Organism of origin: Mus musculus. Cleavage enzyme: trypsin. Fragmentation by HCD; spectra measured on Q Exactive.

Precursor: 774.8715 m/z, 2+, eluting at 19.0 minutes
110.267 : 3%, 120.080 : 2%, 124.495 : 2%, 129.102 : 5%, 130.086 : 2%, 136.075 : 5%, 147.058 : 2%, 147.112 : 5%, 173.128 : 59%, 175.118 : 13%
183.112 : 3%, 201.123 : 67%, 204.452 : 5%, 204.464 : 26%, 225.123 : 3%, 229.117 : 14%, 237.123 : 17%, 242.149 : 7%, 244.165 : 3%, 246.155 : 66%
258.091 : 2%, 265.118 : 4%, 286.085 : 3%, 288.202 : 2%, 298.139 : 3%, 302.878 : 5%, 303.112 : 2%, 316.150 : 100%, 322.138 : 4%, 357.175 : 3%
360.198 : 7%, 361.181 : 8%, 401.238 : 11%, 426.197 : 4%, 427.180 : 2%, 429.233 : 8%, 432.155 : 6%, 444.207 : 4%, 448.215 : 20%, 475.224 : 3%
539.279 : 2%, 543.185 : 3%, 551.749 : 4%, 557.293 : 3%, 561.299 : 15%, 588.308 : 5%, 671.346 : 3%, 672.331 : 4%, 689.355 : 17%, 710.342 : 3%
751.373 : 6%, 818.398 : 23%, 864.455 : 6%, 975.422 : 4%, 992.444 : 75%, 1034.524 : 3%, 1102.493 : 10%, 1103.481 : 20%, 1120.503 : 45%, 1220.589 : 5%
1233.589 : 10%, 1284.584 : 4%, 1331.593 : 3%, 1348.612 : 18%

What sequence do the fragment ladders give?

Since the precursor at m/z 774.8715 has charge 2+, its neutral mass is 1547.728 Da.

With water plus a proton (19.018) as the starting point, the y ladder from the C-terminus reads:
y1 175.118: +156.100 = R
y2 246.155: +71.037 = A
y3 361.181: +115.026 = D
y4 448.215: +87.034 = S
y5 561.299: +113.084 = L/I
y6 689.355: +128.056 = Q
y7 818.398: +129.043 = E
y? 992.444: +174.046 = maybe S + S
y? 1120.503: +128.059 = Q
y? 1233.589: +113.086 = L/I
y? 1348.612: +115.023 = D
From the final y ion to the full peptide (MH+): 200.12 = possibly L/I + S, or T + V

b ladder as read from the N-terminus, with a proton (1.007) as the base:
b2 201.123: +200.116 = possibly L/I + S, or T + V
b3 316.150: +115.027 = D
b4 429.233: +113.083 = L/I
b5 557.293: +128.060 = Q

What the steps support is {200.116}DLQ{174.046}EQLSDAR; they leave the rest open. Any L could be I.

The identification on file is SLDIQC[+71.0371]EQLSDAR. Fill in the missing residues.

SL weighs 200.116, for the gap of 200.116.
C[+71.0371] weighs 174.046, for the gap of 174.046.
Peptide mass: 1547.725 Da (calculated).

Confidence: 90%
Identified fragments: 173.128 -> a2; 175.118 -> y1; 183.112 -> b2-H2O; 201.123 -> b2; 229.117 -> internal LD; 242.149 -> internal IQ; 246.155 -> y2; 298.139 -> b3-H2O; 303.112 -> internal QC[+71.0371]; 316.150 -> b3; 357.175 -> internal DIQ; 361.181 -> y3; 401.238 -> a4; 429.233 -> b4; 432.155 -> internal QC[+71.0371]E; 444.207 -> internal QLSD; 448.215 -> y4; 539.279 -> b5-H2O; 551.749 -> y9-H2O++; 557.293 -> b5; 561.299 -> y5; 671.346 -> y6-H2O; 672.331 -> y6-NH3; 689.355 -> y6; 818.398 -> y7; 975.422 -> y8-NH3; 992.444 -> y8; 1102.493 -> y9-H2O; 1103.481 -> y9-NH3; 1120.503 -> y9; 1233.589 -> y10; 1331.593 -> y11-NH3; 1348.612 -> y11